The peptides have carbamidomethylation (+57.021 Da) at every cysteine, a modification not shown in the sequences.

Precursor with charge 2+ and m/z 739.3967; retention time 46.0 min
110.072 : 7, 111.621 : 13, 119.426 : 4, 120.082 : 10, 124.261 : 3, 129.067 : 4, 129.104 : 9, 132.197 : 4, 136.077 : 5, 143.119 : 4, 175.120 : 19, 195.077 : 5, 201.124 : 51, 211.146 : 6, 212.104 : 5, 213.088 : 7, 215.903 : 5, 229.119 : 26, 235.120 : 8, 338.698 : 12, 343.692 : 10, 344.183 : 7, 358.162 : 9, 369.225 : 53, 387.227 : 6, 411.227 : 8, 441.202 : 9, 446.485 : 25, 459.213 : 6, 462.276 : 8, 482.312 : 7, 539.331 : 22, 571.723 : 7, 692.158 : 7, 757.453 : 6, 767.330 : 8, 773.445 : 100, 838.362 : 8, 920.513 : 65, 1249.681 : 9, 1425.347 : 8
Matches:
  DLETVFPHGLPPR (confidence 0.99)
Mods: none
Formula: C68H104N18O19
Error: +4.3 ppm
Taxon: Homo sapiens
Precursor neutral mass: 1476.779 Da
Assignments: 175.12 y1+, 369.23 y3+, 482.31 y4+, 539.33 y5+, 338.70 y6++, 773.45 y7+, 387.23 y7++, 920.51 y8+, 1249.68 y11+, 229.12 b2+, 358.16 b3+, 459.21 b4+, 441.20 b4-H2O+, 201.12 a2+, 211.15 internal-LP, 235.12 internal-PH, 344.18 internal-LET, 110.07 H immonium, 120.08 F immonium

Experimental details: Derived from Homo sapiens. For these spectra the fragmentation method was HCD.